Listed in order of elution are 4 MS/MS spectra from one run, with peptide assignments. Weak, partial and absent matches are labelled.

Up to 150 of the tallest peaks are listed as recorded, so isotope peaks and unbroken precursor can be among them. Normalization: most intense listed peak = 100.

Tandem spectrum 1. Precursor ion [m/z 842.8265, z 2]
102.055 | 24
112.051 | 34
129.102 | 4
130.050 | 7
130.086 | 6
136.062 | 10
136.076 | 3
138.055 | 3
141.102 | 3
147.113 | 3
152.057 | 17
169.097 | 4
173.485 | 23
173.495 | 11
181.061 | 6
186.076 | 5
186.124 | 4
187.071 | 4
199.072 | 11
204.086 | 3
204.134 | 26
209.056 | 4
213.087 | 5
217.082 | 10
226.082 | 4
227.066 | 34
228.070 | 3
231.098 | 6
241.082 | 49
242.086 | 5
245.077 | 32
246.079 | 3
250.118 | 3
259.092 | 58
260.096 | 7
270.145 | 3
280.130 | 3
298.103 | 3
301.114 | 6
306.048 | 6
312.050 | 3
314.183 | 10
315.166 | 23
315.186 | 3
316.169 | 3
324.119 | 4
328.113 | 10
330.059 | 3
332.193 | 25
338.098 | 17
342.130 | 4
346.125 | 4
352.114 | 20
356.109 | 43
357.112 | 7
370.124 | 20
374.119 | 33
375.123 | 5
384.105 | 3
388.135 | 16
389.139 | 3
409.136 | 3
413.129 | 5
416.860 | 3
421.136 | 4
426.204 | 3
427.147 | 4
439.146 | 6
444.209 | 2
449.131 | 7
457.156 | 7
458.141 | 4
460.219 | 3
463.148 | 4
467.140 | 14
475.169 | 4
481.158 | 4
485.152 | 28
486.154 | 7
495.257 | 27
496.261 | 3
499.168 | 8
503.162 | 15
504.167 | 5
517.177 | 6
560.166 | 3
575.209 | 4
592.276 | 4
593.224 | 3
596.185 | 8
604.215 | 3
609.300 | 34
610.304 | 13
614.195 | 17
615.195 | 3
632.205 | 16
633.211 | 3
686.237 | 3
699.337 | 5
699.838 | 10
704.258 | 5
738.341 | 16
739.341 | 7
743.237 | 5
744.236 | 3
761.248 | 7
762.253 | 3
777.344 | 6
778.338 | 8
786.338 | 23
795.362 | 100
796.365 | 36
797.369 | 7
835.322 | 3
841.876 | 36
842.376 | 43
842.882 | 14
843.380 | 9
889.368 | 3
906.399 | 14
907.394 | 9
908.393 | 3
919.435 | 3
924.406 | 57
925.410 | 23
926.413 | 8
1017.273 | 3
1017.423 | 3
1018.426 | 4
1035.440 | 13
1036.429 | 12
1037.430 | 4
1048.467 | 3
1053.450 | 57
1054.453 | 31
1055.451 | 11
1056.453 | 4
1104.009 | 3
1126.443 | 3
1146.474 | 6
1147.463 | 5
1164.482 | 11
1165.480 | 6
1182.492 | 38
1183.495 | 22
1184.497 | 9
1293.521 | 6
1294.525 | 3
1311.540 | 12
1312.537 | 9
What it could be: no peptide assigned

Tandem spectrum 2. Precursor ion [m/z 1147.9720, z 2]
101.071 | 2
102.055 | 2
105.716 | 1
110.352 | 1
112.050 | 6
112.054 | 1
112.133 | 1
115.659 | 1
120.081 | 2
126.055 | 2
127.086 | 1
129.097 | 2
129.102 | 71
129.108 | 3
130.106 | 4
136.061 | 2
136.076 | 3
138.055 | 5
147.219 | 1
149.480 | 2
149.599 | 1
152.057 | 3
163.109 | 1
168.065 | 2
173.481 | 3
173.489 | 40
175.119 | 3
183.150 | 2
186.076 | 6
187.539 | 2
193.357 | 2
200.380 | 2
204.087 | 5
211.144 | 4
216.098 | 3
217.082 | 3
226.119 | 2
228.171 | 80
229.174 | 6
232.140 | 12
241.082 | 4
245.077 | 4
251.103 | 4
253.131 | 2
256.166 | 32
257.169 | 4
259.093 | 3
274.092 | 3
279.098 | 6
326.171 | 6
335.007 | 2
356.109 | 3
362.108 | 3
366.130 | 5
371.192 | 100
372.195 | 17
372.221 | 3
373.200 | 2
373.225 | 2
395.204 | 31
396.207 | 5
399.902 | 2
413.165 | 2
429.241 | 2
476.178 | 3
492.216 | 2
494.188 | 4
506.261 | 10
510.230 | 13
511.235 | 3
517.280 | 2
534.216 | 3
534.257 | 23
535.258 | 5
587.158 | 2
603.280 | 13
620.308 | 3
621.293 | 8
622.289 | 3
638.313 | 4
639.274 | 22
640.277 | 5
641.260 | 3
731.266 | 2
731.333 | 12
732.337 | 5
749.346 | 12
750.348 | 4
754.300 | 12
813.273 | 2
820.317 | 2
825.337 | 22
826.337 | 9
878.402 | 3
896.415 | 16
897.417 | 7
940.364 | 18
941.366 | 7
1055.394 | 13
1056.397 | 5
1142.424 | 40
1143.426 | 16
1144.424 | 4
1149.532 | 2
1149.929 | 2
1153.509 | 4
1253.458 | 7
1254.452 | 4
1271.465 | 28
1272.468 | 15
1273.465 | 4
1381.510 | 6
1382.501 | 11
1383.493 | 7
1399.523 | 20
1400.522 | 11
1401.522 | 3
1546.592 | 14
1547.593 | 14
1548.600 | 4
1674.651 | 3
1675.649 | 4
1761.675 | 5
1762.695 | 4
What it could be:
#1 (+57.02)-VVDYSQFQESDDADEDYGR [0.75]
#2 another sequence or form [0.25]
Ions assigned: [(101.071, "imm(Q)"), (102.055, "imm(E)"), (120.081, "imm(F)"), (129.102, "a1"), (130.106, "a1+i"), (136.076, "imm(Y)"), (175.119, "y1"), (216.098, "int SQ"), (217.082, "int ES"), (228.171, "a2"), (229.174, "a2+i"), (232.140, "y2"), (245.077, "int DE"), (251.103, "int YS"), (256.166, "b2"), (257.169, "b2+i"), (279.098, "int DY"), (366.130, "int DYS"), (371.192, "b3"), (372.195, "b3+i"), (373.200, "b3+2i"), (395.204, "y3"), (396.207, "y3+i"), (492.216, "y4-H2O"), (494.188, "int DYSQ"), (506.261, "a4"), (510.230, "y4"), (511.235, "y4+i"), (534.257, "b4"), (535.258, "b4+i"), (603.280, "b5-H2O"), (621.293, "b5"), (639.274, "y5"), (640.277, "y5+i"), (731.333, "b6-H2O"), (732.337, "b6-H2O+i"), (749.346, "b6"), (750.348, "b6+i"), (754.300, "y6"), (825.337, "y7"), (826.337, "y7+i"), (878.402, "b7-H2O"), (896.415, "b7"), (897.417, "b7+i"), (940.364, "y8"), (941.366, "y8+i"), (1055.394, "y9"), (1056.397, "y9+i"), (1142.424, "y10"), (1143.426, "y10+i"), (1144.424, "y10+2i"), (1153.509, "b9"), (1253.458, "y11-H2O"), (1254.452, "y11-H2O+i"), (1271.465, "y11"), (1272.468, "y11+i"), (1273.465, "y11+2i"), (1381.510, "y12-H2O"), (1382.501, "y12-NH3"), (1383.493, "y12-NH3+i"), (1399.523, "y12"), (1400.522, "y12+i"), (1401.522, "y12+2i"), (1546.592, "y13"), (1547.593, "y13+i"), (1548.600, "y13+2i"), (1674.651, "y14"), (1675.649, "y14+i"), (1761.675, "y15")]

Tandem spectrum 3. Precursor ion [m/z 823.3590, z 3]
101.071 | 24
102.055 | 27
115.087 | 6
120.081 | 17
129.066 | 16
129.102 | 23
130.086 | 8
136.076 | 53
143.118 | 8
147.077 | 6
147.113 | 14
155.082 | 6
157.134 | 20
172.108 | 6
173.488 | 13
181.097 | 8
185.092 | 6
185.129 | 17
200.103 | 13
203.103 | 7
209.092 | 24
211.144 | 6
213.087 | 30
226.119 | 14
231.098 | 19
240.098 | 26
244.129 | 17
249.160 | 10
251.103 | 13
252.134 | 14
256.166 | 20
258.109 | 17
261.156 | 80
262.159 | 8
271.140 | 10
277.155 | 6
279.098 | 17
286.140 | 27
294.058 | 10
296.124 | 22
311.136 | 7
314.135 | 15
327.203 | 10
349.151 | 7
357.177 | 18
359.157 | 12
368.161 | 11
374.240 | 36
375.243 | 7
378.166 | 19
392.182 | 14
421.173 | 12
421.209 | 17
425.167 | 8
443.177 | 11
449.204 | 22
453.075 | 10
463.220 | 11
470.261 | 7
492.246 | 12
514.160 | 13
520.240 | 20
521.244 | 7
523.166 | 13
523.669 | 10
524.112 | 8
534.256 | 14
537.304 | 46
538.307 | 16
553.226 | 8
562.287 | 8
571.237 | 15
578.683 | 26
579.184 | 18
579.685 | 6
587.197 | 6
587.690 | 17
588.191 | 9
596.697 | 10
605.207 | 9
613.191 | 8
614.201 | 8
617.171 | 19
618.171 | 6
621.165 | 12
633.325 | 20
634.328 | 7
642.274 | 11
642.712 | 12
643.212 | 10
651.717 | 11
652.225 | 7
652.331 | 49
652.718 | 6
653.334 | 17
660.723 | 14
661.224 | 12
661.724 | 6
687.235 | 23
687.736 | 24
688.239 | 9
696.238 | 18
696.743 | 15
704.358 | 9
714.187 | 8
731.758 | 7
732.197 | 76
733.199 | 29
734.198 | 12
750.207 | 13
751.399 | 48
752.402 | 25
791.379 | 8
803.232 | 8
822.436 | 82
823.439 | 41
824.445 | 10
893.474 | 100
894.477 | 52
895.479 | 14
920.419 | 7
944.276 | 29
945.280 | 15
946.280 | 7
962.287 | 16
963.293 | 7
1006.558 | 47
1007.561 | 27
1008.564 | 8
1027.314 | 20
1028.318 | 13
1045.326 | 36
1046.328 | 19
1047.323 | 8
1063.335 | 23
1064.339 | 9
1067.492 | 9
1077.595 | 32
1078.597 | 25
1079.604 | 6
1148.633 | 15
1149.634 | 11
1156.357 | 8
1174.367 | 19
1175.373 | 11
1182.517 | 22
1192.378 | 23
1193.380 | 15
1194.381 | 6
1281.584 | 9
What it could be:
#1 EPAC(+119.00)DDPDTEQAALAAVDYINK [0.85]
#2 another sequence or form [0.15]
Calculated monoisotopic mass: 2467.0519 Da
Order not fixed by the main ion series: E1-D6, P7-D8
Ions assigned: [(101.071, "imm(Q)"), (102.055, "a1"), (129.102, "y1-H2O"), (130.086, "y1-NH3"), (136.076, "imm(Y)"), (147.113, "y1"), (157.134, "int AL-CO"), (172.108, "int QA-CO"), (185.092, "int DP-CO"), (185.129, "int AL"), (200.103, "int QA"), (203.103, "int TE-CO"), (209.092, "b2-H2O"), (213.087, "int DP"), (231.098, "int TE"), (240.098, "int EQ-H2O"), (244.129, "y2-NH3"), (249.160, "int YI-CO"), (251.103, "int DY-CO"), (256.166, "int AAL"), (258.109, "int EQ"), (261.156, "y2"), (262.159, "y2+i"), (271.140, "int QAA"), (277.155, "int YI"), (279.098, "int DY"), (286.140, "int AVD"), (294.058, "int AC(+119.00)"), (296.124, "int PDT-H2O"), (314.135, "int PDT"), (327.203, "int AALA"), (357.177, "int AAVD"), (359.157, "int TEQ"), (374.240, "y3"), (375.243, "y3+i"), (378.166, "int VDY"), (392.182, "int DYI"), (443.177, "int PDTE"), (449.204, "int AVDY"), (453.075, "int C(+119.00)DD"), (524.112, "int AC(+119.00)DD"), (537.304, "y4"), (538.307, "y4+i"), (571.237, "int PDTEQ"), (617.171, "b5-H2O"), (618.171, "b5-H2O+i"), (621.165, "int PAC(+119.00)DD"), (642.274, "int PDTEQA"), (652.331, "y5"), (653.334, "y5+i"), (732.197, "b6-H2O"), (733.199, "b6-H2O+i"), (734.198, "b6-H2O+2i"), (750.207, "b6"), (751.399, "y6"), (752.402, "y6+i"), (893.474, "y8"), (894.477, "y8+i"), (895.479, "y8+2i"), (944.276, "b8-H2O"), (945.280, "b8-H2O+i"), (946.280, "b8-H2O+2i"), (962.287, "b8"), (963.293, "b8+i"), (1006.558, "y9"), (1007.561, "y9+i"), (1008.564, "y9+2i"), (1045.326, "b9-H2O"), (1046.328, "b9-H2O+i"), (1047.323, "b9-H2O+2i"), (1063.335, "b9"), (1064.339, "b9+i"), (1077.595, "y10"), (1078.597, "y10+i"), (1079.604, "y10+2i"), (1148.633, "y11"), (1149.634, "y11+i"), (1174.367, "b10-H2O"), (1175.373, "b10-H2O+i"), (1192.378, "b10"), (1193.380, "b10+i"), (1194.381, "b10+2i")]

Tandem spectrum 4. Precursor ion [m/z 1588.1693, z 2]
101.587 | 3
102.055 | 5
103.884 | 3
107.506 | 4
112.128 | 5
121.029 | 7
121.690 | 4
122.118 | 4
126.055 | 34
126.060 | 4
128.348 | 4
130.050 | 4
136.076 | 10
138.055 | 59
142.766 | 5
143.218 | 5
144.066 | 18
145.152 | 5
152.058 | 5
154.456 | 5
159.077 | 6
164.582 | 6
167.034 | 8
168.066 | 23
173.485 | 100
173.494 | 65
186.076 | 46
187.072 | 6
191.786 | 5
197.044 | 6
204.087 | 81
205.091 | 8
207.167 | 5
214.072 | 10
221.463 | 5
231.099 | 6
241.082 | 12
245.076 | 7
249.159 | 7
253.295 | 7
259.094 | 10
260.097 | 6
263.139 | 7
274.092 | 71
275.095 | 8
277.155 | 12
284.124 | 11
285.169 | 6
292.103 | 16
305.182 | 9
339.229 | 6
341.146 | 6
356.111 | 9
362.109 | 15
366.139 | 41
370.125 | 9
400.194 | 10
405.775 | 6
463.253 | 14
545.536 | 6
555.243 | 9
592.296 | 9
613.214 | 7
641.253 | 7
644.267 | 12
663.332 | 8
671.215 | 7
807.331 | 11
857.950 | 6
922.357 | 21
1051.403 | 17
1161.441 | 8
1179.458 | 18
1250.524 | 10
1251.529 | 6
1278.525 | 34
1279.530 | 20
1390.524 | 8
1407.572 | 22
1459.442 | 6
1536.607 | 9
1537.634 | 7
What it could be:
#1 RQDEDYDEQVEESLQDEDDNDVYILT [0.90]
Calculated monoisotopic mass: 3174.3273 Da
Order not fixed by the main ion series: R1-Q2, E4-D5, S13-T26
Ions assigned: [(102.055, "y1-H2O"), (136.076, "imm(Y)"), (285.169, "b2"), (400.194, "b3"), (644.267, "b5"), (807.331, "b6"), (922.357, "b7"), (1051.403, "b8"), (1161.441, "b9-H2O"), (1179.458, "b9"), (1278.525, "b10"), (1279.530, "b10+i"), (1407.572, "b11"), (1536.607, "b12")]

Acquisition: The material is from Homo sapiens. Sample details: strain: SH-SY5Y; material: conditioned culture medium (secretome); genotype: wild type; medium: serum-free RPMI. Proteins were digested with trypsin. Setup: Orbitrap Fusion, HCD.